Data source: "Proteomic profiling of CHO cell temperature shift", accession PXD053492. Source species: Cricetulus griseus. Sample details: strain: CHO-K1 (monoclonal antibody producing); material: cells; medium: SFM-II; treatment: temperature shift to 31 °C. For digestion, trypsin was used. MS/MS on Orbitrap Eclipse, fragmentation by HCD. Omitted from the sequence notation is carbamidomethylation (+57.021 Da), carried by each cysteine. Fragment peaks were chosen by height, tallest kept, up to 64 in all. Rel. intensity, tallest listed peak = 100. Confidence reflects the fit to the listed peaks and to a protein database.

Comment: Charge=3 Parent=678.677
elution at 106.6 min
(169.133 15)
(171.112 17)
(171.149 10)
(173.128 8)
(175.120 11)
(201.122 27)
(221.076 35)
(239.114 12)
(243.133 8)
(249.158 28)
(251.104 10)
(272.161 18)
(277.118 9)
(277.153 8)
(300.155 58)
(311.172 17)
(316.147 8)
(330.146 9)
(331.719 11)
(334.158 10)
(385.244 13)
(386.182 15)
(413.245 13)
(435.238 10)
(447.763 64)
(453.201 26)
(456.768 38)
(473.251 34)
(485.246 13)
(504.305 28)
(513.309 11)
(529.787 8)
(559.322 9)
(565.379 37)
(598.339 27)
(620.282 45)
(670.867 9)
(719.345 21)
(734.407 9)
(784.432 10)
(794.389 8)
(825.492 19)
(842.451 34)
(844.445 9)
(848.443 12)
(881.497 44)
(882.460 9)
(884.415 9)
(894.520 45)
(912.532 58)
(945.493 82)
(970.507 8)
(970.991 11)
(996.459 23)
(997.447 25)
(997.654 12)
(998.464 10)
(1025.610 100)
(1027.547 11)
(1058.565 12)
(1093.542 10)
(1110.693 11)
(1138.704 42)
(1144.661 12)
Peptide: THFVLPFPVNYVGECVR [confident]
PTMs: only the fixed ones | Formula: C95H140N24O24S | Monoisotopic mass: 2033.0193 Da | Observed mass: 2033.009 Da
Fragment assignments: 620.28 is y5 | 842.45 is b7 | 598.34 is b5 | 996.46 is y8 | 719.35 is y6 | 386.18 is b3 | 485.25 is b4 | 239.11 is b2 | 175.12 is y1 | 243.13 is b4 2+